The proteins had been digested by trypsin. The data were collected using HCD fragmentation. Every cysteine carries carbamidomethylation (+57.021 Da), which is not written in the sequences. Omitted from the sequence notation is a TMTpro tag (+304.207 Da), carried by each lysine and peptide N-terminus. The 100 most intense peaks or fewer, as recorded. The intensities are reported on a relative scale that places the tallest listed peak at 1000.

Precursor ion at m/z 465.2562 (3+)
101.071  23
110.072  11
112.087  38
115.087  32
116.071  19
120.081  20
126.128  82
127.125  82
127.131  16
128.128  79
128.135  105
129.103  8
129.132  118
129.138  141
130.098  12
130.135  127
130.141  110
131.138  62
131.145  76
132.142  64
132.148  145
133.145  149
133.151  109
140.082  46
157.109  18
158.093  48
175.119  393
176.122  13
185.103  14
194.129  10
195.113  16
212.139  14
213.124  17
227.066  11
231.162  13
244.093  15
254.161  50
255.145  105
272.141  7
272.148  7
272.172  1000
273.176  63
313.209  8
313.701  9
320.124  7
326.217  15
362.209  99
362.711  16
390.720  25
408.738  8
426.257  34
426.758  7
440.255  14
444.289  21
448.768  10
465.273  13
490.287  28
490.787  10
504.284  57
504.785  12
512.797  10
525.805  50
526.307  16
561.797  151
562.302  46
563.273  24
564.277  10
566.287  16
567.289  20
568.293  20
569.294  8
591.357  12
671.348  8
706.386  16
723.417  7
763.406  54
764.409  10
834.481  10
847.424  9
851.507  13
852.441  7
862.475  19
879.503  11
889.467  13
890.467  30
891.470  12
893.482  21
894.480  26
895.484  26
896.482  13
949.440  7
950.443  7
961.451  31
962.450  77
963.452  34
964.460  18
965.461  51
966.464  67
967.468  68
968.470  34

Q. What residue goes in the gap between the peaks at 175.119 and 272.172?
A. The interval measures 97.053 and matches proline (P), residue mass 97.053.

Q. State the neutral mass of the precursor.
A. 1392.747 Da; that is (m/z − 1.00728) times 3.

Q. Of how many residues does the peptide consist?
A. Residues: 9.

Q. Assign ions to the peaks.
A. 272.172 is y2; 175.119 is y1; 561.797 is b7^2+; 133.145 is reporter ion; 132.148 is reporter ion; 129.138 is reporter ion; 130.135 is reporter ion; 129.132 is reporter ion; 130.141 is reporter ion; 133.151 is reporter ion; 255.145 is y2-17; 128.135 is reporter ion; 362.209 is b3^2+; 126.128 is reporter ion; 127.125 is reporter ion; 128.128 is reporter ion; 131.145 is reporter ion; 132.142 is reporter ion; 273.176 is y2 M+1; 131.138 is reporter ion; 504.284 is b6^2+; 763.406 is b4-17; 254.161 is y2-18; 158.093 is y1-17; 562.302 is b7^2+ M+1; 112.087 is immonium R-17; 390.720 is b4^2+; 101.071 is immonium Q; 120.081 is immonium F; 862.475 is b5-17; 157.109 is y1-18; 706.386 is b3-17; 362.711 is b3^2+ M+1; 127.131 is reporter ion; 244.093 is internal-QD; 440.255 is b5^2+; 851.507 is a5; 176.122 is y1 M+1; 231.162 is b1^2+; 504.785 is b6^2+ M+1; 591.357 is b2-17; 879.503 is b5; 764.409 is b4-17 M+1; 671.348 is y6; 723.417 is b3; 320.124 is internal-FDG

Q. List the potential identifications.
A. RFDGVQDPR
Reliability: confident
Could also be: nothing close

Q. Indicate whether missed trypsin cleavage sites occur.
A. Cleavage was missed after R1, for a total of 1.

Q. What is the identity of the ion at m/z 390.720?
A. The ion b4^2+ accounts for m/z 390.720: the first 4 residues (RFDG), charge 2+.

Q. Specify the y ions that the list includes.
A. y1, y2 and y6.